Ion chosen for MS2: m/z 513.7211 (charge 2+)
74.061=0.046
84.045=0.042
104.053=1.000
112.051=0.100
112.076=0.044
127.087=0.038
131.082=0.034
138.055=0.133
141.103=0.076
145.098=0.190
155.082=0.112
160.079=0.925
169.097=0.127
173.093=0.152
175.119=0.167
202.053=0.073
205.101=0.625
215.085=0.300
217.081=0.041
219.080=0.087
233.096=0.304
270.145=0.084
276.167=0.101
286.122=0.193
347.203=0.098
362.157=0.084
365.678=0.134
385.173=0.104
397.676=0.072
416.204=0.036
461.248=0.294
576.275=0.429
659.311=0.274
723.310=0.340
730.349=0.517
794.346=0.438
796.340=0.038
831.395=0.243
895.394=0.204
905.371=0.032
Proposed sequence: MTAM[Oxidation]DNATR (99%)
PTMs: oxidation on M4 | Error: +0.6 ppm | Intensity explained: 77% | Bond coverage: 8 of 8 | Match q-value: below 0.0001 | Protein: ATP synthase gamma chain (atpG, A1B8N9) | Order not shown by the fragments: none
Matched peaks: 104.053 immonium M, 205.101 a_2, 730.349 y_7-CH4SO, 794.346 y_7, 576.275 y_5, 723.310 y_6, 233.096 b_2, 215.085 b_2-H2O, 461.248 y_4, 659.311 y_6-CH4SO, 831.395 y_8-CH4SO, 895.394 y_8, 286.122 b_3-H2O, 145.098 internal TA-CO, 175.119 y_1, 173.093 internal TA, 365.678 y_7-CH4SO^2, 155.082 internal TA-H2O, 276.167 y_2, 347.203 y_3, 219.080 internal AM[Oxidation], 362.157 y_6^2, 397.676 y_7^2, 74.061 immonium T

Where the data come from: The origin of the sample is Paracoccus denitrificans PD1222. Recorded for this sample: strain: PD1222; material: cells; time: mid-exponential phase; extract: SDS lysate, tryptic peptides (SP3). The enzyme used for digestion was trypsin. Which instrument? Q Exactive.